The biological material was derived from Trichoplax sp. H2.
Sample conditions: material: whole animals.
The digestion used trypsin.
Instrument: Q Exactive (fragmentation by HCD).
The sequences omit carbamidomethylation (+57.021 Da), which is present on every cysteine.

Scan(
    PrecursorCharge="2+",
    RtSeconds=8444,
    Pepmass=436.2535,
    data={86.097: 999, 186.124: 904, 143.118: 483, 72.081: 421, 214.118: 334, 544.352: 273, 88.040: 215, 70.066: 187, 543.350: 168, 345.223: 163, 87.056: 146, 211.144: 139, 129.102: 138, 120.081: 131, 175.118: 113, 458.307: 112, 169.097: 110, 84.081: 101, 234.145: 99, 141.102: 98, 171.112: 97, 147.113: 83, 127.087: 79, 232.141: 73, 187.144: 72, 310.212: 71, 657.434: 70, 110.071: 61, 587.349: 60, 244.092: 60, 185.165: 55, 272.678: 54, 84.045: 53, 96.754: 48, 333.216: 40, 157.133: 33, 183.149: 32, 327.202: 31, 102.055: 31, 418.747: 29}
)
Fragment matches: 175.118 y1 +R | 232.141 y2 +G | 345.223 y3 +L | 458.307 y4 +I | 587.349 y5 +E | 171.112 b2 +GL | 143.118 a2 | 84.045 imm(E-H2O) | 86.097 imm(L/I) | 87.056 imm(N) | 102.055 imm(E)
First choice: GLNEILGR, very high, 99%
PTMs: none
Elemental formula: C37H66N12O12
Calculated mass: 870.4923 Da
Precursor error: +0.2 ppm
Source protein: Cleavage and polyadenylation specificity factor subunit 5 (TRIADDRAFT_64225, B3S6Q6)
Residues the ladder does not order: G1-L2